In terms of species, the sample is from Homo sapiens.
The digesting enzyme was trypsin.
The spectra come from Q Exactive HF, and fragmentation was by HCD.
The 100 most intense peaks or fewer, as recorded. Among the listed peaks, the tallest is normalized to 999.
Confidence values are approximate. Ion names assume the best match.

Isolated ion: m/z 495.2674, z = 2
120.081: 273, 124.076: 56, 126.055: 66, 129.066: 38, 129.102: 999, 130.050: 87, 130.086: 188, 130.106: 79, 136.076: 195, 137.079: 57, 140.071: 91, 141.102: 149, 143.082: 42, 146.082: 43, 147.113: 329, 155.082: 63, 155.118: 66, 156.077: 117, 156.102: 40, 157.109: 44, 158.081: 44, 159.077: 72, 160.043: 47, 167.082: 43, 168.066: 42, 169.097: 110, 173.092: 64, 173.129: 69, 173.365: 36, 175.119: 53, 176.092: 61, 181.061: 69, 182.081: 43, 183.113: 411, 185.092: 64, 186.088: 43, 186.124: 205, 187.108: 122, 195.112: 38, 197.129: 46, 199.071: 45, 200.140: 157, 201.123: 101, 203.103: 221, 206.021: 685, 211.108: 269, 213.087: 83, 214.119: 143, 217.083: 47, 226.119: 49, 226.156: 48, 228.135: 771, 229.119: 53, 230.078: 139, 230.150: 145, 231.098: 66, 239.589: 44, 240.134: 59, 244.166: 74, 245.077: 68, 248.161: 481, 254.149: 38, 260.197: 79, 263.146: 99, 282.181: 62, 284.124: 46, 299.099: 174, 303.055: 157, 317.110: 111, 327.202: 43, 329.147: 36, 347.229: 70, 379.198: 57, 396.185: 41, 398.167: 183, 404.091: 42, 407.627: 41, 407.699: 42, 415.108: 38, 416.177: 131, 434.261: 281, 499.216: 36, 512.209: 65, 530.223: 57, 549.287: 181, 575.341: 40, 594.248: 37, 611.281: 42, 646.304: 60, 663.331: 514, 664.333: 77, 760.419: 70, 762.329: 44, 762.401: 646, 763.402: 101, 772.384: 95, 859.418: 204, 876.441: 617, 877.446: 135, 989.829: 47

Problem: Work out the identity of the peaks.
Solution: 147.113 [y1] | 248.161 [y2] | 347.229 [y3] | 434.261 [y4] | 549.287 [y5] | 663.331 [y6] | 762.401 [y7] | 876.441 [y8] | 228.135 [b2] | 327.202 [b3] | 129.102 [y1-H2O] | 130.086 [y1-NH3] | 230.150 [y2-H2O] | 646.304 [y6-NH3] | 859.418 [y8-NH3] | 211.108 [b2-NH3] | 200.140 [a2] | 299.099 [internal-NDS-H2O] | 317.110 [internal-NDS] | 329.147 [internal-VND] | 416.177 [internal-VNDS] | 130.106 [y1-H2O iso1] | 664.333 [y6 iso1] | 763.402 [y7 iso1] | 877.446 [y8 iso1]

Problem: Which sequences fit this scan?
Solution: INVNDSVTK (prob. 0.99)

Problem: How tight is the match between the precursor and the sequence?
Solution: Computed m/z 495.2667, giving +1.3 ppm error.

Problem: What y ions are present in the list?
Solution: y1, y2, y3, y4, y5, y6, y7 and y8.

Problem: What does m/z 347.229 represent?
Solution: Identity of m/z 347.229: y3 - the last 3 residues (VTK), charge 1+.

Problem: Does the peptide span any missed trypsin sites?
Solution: None.